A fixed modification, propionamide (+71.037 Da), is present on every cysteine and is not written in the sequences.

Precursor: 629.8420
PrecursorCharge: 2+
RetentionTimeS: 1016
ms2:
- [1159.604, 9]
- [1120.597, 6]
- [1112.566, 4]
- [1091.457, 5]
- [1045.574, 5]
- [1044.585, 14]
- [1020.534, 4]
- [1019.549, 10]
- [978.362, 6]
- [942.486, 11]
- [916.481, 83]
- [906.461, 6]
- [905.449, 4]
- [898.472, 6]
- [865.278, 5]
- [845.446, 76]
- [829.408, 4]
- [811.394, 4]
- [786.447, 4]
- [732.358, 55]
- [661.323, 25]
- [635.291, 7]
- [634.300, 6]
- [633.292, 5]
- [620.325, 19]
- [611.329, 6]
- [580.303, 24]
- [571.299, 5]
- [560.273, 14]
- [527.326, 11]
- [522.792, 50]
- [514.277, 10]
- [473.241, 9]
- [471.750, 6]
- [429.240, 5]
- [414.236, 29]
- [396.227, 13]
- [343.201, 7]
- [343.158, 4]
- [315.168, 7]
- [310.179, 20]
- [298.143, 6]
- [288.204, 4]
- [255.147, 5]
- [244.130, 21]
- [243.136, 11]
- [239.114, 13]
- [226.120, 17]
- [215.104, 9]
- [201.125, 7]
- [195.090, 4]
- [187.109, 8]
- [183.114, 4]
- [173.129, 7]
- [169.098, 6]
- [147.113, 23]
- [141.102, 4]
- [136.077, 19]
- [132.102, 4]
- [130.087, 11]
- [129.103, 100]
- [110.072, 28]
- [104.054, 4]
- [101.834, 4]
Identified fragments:
y1 147.113
y2 310.179
y3 473.241
y4 560.273
y5 661.323
y6 732.358
y7 845.446
y8 916.481
y9 1044.585
y9++ 522.792
y10 1159.604
y10++ 580.303
b2 215.104
b3 343.201
b4 414.236
b5 527.326
b8 786.447
b10 1112.566
y1-H2O 129.103
y1-NH3 130.087
y8-H2O 898.472
y9-NH3++ 514.277
y10-H2O++ 571.299
b4-H2O 396.227
a2 187.109
internal DK 244.130
internal DKA 315.168
imm. Y 136.077
Proposed peptide: VDKALATSYYK (confidence 0.99)
Modified residues: none; Monoisotopic mass: 1257.6605 Da; Precursor mass error: +7.1 ppm; Backbone bonds with an ion: 10 of 10; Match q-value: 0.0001; Precursor neutral mass: 1257.669 Da

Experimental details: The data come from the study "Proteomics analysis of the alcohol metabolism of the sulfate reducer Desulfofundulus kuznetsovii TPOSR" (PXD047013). The analysed material came from Desulfofundulus sp. TPOSR. Sample details: strain: TPOSR (DSM 110707); genome: GCF_011393055.1; material: cells; treatment: lactate (20 mM) as electron donor; time: mid-exponential phase. The proteins underwent trypsin digestion. Instrument = Orbitrap Exploris 480; fragmentation = HCD.